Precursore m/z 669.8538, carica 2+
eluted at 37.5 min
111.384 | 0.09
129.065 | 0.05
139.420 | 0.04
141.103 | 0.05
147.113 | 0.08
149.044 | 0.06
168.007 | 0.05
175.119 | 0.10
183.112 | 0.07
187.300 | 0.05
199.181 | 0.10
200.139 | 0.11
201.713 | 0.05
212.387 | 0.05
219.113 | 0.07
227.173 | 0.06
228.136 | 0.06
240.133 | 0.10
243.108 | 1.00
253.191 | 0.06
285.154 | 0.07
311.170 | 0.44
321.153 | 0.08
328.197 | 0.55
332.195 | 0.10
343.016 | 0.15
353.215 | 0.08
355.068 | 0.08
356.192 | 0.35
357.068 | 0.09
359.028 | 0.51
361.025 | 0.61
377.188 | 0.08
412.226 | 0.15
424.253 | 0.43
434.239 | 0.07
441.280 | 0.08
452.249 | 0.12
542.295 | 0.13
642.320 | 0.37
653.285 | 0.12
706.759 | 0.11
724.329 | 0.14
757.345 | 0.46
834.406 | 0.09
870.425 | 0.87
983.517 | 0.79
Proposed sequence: AGNILLN(+0.98)TEGHAK
Chance of being right: 99%
Other candidates: n/a
PTMs: deamidation on N7 | Molecular formula: C57H95N17O20 | Theoretical neutral mass: 1337.6939 Da | Mass error: -0.7 ppm | Share of listed intensity explained: 55% | Neutral mass: 1337.693 Da
Peak labels: 129.065 is b2; 147.113 is y1; 199.181 is internal IL-CO; 200.139 is y2-H2O; 227.173 is internal IL; 243.108 is b3; 285.154 is internal GNI; 328.197 is a4; 356.192 is b4; 412.226 is y4; 452.249 is b5-NH3; 642.320 is y6; 757.345 is y7; 870.425 is y8; 983.517 is y9

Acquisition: The origin of the sample is Homo sapiens. The proteins underwent trypsin digestion. Method used for fragmentation: HCD.